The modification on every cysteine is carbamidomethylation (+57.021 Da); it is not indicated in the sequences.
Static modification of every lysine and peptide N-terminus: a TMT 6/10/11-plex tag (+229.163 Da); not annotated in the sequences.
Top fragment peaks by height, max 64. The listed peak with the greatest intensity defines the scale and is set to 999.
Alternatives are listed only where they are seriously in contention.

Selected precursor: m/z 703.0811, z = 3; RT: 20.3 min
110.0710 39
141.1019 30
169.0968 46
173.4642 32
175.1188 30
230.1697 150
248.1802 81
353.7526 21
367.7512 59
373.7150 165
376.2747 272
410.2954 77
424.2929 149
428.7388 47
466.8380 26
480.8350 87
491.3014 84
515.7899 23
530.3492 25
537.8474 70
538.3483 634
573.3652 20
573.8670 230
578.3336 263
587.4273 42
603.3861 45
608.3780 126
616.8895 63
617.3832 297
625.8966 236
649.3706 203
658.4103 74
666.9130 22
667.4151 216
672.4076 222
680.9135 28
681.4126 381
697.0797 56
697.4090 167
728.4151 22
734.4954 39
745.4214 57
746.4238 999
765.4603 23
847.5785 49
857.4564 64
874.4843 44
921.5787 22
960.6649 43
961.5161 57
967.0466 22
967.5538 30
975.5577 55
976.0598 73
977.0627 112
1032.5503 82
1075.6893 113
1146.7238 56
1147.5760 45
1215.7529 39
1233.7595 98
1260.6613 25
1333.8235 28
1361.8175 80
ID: KFIIN(deam)ASQPASDK [very strong]
PTMs: deamidation on N5
Matched intensity: 79%
Residues whose order the peaks leave open: none
Fragment ions:
110.0710 39 ?
141.1019 30 int. PA-CO
169.0968 46 int. PA
173.4642 32 ?
175.1188 30 ?
230.1697 150 tag ion
248.1802 81 ?
353.7526 21 ?
367.7512 59 b2++
373.7150 165 y5++
376.2747 272 y1+
410.2954 77 ?
424.2929 149 b3++
428.7388 47 y6-H2O++
466.8380 26 ?
480.8350 87 b4++
491.3014 84 y2+
515.7899 23 ?
530.3492 25 ?
537.8474 70 ?
538.3483 634 b5++
573.3652 20 ?
573.8670 230 b6++
578.3336 263 y3+
587.4273 42 b1+
603.3861 45 ?
608.3780 126 b7-H2O++
616.8895 63 ?
617.3832 297 b7++
625.8966 236 ?
649.3706 203 y4+
658.4103 74 ?
666.9130 22 ?
667.4151 216 ?
672.4076 222 b8-H2O++
680.9135 28 ?
681.4126 381 b8++
697.0797 56 parent-H2O+++
697.4090 167 parent-NH3+++
728.4151 22 y5-H2O+
734.4954 39 b2+
745.4214 57 ?
746.4238 999 y5+
765.4603 23 b10++
847.5785 49 b3+
857.4564 64 y6-NH3+
874.4843 44 y6+
921.5787 22 ?
960.6649 43 b4+
961.5161 57 y7+
967.0466 22 ?
967.5538 30 ?
975.5577 55 ?
976.0598 73 ?
977.0627 112 ?
1032.5503 82 y8+
1075.6893 113 b5+
1146.7238 56 b6+
1147.5760 45 y9+
1215.7529 39 b7-H2O+
1233.7595 98 b7+
1260.6613 25 y10+
1333.8235 28 a8+
1361.8175 80 b8+

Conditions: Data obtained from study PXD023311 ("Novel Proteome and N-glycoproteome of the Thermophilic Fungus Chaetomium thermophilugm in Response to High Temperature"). Organism of origin: Thermochaetoides thermophila. Sample details: strain: CGMCC 3.17990; material: mycelium; medium: CCM medium; time: 3 days growth; temperature: 30, 50 and 55 °C mixed in one TMT set; fraction: 12. Proteolysis: trypsin. Instrument and fragmentation method: Q Exactive Plus, HCD.